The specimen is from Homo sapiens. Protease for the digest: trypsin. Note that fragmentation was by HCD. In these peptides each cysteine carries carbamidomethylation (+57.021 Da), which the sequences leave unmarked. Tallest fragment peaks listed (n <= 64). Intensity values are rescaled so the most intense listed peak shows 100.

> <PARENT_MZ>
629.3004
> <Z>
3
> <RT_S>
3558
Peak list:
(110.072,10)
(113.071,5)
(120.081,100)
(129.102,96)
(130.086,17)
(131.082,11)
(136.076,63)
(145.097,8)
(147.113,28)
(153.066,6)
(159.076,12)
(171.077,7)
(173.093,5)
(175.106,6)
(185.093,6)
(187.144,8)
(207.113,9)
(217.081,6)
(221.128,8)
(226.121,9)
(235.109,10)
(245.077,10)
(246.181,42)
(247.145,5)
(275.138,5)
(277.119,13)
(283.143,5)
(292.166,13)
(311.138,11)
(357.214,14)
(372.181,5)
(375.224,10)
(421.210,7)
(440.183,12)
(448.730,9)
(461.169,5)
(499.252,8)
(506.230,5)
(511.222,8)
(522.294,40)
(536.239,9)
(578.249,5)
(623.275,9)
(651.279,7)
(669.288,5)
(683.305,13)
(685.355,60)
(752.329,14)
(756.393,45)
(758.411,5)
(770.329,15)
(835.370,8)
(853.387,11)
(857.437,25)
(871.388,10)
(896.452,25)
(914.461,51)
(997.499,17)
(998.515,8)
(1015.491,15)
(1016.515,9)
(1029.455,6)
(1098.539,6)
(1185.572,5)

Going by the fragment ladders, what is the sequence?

The 3+ precursor at m/z 629.3004 corresponds to a neutral mass of 1884.879 Da.

y ladder as read from the C-terminus, with water plus a proton (19.018) as the base:
y1 147.113: +128.095 = K
y2 246.181: +99.068 = V
y3 375.224: +129.043 = E
y4 522.294: +147.070 = F
y5 685.355: +163.061 = Y
y6 756.393: +71.038 = A
y7 857.437: +101.044 = T
y8 914.461: +57.024 = G
From the last y ion to the whole peptide (MH+): 971.43 = a gap, left open

The b series is read from the N-terminus and starts from a proton (1.007):
b2 292.166: +291.159 = tentatively K + Y, order unknown
b3 421.210: +129.044 = E
b4 536.239: +115.029 = D
b5 683.305: +147.066 = F
b6 770.329: +87.024 = S
b7 871.388: +101.059 = T
b9 1029.455: +158.067 = tentatively A + S, or G + T, order unknown

Between the cleavages of b 871.388 and y 914.461, by the precursor mass: 101.04 = T

Reading, N- to C-terminus: [291.159]EDFSTTGTAYFEVK (unresolved stretches are given as masses).

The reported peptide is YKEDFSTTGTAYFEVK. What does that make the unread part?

The gap of 291.159 is YK, calculated 291.158.
Peptide mass: 1884.878 Da (calculated).

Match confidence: high
Fragment annotation: {"y1": 147.11, "y2": 246.18, "y3": 375.22, "y4": 522.29, "y5": 685.36, "y6": 756.39, "y7": 857.44, "y8": 914.46, "b2": 292.17, "b3": 421.21, "b4": 536.24, "b5": 683.31, "b6": 770.33, "b7": 871.39, "b9": 1029.46, "y1-H2O": 129.10, "y1-NH3": 130.09, "y3-H2O": 357.21, "y8-H2O": 896.45, "y8-H2O²⁺": 448.73, "y9-H2O": 997.50, "y9-H2O²⁺": 499.25, "y10-H2O": 1098.54, "y11-H2O": 1185.57, "b2-NH3": 275.14, "b6-H2O": 752.33, "b9-H2O²⁺": 506.23, "internal-TG-CO": 131.08, "internal-TA-CO": 145.10, "internal-TG": 159.08, "internal-TA": 173.09, "internal-FS-CO": 207.11, "internal-ED-CO": 217.08, "internal-FS": 235.11, "internal-ED": 245.08, "internal-FE": 277.12, "internal-YF-CO": 283.14, "internal-YF": 311.14, "internal-YFE": 440.18, "internal-AYFE": 511.22, "imm. F": 120.08, "imm. Y": 136.08}